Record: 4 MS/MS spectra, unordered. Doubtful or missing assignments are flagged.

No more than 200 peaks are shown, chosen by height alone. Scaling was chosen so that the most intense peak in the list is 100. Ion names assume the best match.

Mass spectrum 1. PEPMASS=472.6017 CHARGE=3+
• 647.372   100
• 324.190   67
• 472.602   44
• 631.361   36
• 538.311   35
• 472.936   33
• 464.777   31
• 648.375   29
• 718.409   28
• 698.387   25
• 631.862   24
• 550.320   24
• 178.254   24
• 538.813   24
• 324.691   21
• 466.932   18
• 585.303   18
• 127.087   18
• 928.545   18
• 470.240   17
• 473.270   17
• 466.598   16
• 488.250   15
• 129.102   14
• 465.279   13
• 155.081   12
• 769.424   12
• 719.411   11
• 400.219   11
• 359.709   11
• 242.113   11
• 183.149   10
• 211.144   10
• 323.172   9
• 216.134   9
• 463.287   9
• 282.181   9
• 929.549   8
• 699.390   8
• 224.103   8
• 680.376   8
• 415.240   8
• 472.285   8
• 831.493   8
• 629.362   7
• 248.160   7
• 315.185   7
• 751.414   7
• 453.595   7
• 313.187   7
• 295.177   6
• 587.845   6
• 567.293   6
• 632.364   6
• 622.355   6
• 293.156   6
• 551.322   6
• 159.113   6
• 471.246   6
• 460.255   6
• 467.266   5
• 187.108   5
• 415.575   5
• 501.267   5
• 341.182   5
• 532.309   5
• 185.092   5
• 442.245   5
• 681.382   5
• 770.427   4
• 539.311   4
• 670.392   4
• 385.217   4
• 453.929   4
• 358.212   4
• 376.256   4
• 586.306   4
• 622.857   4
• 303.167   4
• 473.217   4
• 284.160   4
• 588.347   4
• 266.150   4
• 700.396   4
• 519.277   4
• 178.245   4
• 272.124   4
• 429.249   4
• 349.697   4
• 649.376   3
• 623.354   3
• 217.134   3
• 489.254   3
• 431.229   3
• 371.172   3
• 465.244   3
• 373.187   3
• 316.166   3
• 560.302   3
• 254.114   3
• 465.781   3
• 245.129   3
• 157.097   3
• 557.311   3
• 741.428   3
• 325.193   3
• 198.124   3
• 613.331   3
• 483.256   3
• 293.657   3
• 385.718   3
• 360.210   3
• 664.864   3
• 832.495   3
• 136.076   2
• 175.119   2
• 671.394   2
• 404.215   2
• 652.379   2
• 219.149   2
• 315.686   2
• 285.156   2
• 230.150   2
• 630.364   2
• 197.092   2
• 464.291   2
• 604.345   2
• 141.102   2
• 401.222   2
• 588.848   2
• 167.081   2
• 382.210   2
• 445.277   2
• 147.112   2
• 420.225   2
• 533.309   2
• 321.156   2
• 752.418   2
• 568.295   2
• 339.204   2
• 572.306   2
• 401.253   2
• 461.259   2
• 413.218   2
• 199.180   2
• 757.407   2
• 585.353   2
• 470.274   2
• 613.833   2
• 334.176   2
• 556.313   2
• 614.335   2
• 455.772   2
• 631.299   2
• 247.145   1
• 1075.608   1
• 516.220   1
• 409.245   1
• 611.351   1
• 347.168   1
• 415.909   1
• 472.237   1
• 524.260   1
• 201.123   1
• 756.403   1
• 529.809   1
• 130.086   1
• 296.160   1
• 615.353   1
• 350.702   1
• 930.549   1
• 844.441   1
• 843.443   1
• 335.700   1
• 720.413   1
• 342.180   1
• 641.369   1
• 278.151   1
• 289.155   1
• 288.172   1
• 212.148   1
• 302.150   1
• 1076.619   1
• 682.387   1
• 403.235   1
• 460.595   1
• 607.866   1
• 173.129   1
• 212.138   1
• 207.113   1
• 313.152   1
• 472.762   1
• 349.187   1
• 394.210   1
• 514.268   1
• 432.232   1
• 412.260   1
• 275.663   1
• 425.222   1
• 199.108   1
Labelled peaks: -
ID: no confident match

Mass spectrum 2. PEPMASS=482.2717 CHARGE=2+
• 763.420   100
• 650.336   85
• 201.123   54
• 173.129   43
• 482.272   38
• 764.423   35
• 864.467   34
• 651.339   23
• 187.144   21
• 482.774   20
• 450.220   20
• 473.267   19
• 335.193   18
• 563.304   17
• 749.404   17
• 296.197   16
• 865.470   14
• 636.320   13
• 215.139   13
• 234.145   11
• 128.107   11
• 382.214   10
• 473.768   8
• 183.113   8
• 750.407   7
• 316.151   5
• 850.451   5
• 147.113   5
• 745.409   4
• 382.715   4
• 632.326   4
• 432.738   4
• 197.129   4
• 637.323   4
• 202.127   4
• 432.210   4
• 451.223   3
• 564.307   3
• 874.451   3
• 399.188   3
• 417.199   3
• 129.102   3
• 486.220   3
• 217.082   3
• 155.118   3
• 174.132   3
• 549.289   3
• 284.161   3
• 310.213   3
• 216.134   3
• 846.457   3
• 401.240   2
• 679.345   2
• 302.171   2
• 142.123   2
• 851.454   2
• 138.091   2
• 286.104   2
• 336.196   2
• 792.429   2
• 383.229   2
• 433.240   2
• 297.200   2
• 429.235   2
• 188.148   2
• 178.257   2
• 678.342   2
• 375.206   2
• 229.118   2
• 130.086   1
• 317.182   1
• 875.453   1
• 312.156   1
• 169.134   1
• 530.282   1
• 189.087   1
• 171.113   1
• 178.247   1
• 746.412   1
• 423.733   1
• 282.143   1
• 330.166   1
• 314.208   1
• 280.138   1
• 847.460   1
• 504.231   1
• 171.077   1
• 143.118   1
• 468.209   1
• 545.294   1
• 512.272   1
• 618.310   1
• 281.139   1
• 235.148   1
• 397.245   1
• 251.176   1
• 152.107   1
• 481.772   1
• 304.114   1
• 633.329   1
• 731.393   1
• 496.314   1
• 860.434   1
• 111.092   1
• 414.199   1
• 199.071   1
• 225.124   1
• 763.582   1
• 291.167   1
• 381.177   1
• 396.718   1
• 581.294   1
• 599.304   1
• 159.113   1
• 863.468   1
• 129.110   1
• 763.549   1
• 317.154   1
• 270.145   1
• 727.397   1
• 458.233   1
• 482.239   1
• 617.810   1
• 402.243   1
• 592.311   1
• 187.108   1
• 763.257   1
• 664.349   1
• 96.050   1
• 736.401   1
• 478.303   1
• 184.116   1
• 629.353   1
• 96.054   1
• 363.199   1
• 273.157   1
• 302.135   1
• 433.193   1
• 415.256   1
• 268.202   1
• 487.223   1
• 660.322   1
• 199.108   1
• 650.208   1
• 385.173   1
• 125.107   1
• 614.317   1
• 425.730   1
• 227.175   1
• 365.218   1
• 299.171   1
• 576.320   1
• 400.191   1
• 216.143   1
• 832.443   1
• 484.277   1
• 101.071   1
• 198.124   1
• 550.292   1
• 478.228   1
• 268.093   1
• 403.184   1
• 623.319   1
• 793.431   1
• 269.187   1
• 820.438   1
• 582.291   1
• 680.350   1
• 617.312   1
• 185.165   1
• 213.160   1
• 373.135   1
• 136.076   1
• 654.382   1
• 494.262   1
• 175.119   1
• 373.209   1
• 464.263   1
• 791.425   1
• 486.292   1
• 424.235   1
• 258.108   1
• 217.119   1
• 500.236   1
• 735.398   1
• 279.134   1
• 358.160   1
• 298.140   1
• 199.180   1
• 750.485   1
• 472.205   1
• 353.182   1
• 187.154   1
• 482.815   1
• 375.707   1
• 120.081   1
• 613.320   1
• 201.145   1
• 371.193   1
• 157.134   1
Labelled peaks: -
ID: no confident match

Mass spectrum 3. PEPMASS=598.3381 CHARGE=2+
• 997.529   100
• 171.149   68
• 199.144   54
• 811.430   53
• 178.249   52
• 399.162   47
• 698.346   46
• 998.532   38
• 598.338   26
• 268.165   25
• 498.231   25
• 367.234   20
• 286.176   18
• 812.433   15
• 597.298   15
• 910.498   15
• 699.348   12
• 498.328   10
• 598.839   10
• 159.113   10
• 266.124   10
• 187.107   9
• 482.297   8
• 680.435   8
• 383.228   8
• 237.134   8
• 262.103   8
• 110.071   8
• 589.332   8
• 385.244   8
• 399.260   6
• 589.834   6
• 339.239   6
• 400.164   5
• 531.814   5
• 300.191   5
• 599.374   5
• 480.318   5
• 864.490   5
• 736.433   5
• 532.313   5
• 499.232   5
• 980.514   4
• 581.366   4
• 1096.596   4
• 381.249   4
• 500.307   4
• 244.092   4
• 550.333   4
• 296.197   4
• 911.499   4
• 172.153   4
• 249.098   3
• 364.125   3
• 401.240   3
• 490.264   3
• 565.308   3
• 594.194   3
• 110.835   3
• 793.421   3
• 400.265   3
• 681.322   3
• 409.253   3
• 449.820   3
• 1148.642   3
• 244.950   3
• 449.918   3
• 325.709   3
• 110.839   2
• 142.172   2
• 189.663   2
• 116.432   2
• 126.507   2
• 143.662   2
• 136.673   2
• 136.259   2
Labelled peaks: immonium H = 110.07, VS-CO internal = 159.11, a(2) = 171.15, a(2) isotope = 172.15, VS internal = 187.11, b(2) = 199.14, VH internal = 237.13, y(2)-H2O = 244.09, y(2) = 262.10, HQ internal = 266.12, b(3)-H2O = 268.17, b(3) = 286.18, SVL internal = 300.19, b(4)-H2O = 367.23, b(4) = 385.24, y(3) = 399.16, VSVL internal = 399.26, y(3) isotope = 400.16, VSVL internal isotope = 400.27, SVLT internal = 401.24, b(5)-H2O = 480.32, y(9)-H2O 2+ = 490.26, y(4) = 498.23, b(5) = 498.33, y(4) isotope = 499.23, b(10) 2+ = 531.81, b(10) 2+ isotope = 532.31, b(6)-H2O = 581.37, precursor-H2O 2+ = 589.33, precursor-H2O 2+ isotope = 589.83, precursor 2+ = 598.34, precursor 2+ isotope = 598.84, b(7)-H2O = 680.44, y(6)-NH3 = 681.32, y(6) = 698.35, y(6) isotope = 699.35, y(7)-H2O = 793.42, y(7) = 811.43, y(7) isotope = 812.43, y(8) = 910.50, y(8) isotope = 911.50, y(9) = 997.53, y(9) isotope = 998.53, y(10) = 1096.60
ID: VVSVLTVVHQD, secure

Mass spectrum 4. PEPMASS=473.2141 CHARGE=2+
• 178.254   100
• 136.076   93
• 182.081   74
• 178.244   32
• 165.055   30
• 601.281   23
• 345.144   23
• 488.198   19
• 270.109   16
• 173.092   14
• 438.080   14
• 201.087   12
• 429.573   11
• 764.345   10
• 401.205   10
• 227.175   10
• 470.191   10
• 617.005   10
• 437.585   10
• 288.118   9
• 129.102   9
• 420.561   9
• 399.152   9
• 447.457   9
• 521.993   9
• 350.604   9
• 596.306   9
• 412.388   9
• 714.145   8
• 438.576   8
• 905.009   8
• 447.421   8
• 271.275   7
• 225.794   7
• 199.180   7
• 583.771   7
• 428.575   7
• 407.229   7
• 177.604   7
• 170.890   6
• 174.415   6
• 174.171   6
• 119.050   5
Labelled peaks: immonium Y = 136.08, a(2) = 173.09, y(1) = 182.08, b(2) = 201.09, a(3) = 288.12, y(2) = 345.14, b(4)-H2O = 399.15, DTAL internal = 401.21, b(5)-H2O = 470.19, b(5) = 488.20, b(6) = 601.28, b(7) = 764.35
ID: AEDTALYY, uncertain / AEDTAIYY, uncertain
Leucine and isoleucine cannot be told apart here.

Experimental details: Organism(s): Homo sapiens. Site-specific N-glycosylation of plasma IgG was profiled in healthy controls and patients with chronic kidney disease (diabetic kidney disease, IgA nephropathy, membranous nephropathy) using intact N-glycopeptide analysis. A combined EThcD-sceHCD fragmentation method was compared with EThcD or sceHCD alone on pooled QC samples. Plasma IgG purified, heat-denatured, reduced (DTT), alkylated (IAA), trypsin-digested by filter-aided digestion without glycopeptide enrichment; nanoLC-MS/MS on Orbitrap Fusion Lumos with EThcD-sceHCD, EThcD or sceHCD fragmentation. Digest: trypsin. Precursors were fragmented using HCD; instrument: Orbitrap Fusion Lumos.